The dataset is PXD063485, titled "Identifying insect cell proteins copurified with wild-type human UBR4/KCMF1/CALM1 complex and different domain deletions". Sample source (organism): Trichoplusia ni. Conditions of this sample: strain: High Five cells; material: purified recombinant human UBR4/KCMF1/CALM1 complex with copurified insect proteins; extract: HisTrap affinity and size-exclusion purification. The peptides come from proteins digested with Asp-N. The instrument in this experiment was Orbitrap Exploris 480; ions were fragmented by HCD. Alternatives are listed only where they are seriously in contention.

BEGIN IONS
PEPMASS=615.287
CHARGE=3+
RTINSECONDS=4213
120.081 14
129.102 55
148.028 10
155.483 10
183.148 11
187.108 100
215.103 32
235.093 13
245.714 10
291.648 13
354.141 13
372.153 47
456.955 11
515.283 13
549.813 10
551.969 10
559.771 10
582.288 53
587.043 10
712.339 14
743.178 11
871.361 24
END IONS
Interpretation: DVLKVGTEMC(+57.02)EPLHSE (90%)
Molecular formula: C77H126N20O28S2
Monoisotopic mass: 1842.8492 Da
Bonds covered: 5 of 15
Species: Trichoplusia ni
Stretches of unproven order: D1-V2, L3-M9, C10-E11, P12-L13, S15-E16
Peak annotations: 235.09 [y2+] | 372.15 [y3+] | 582.29 [y5+] | 291.65 [y5++] | 871.36 [y7+] | 215.10 [b2+] | 354.14 [y3-H2O+] | 187.11 [a2+]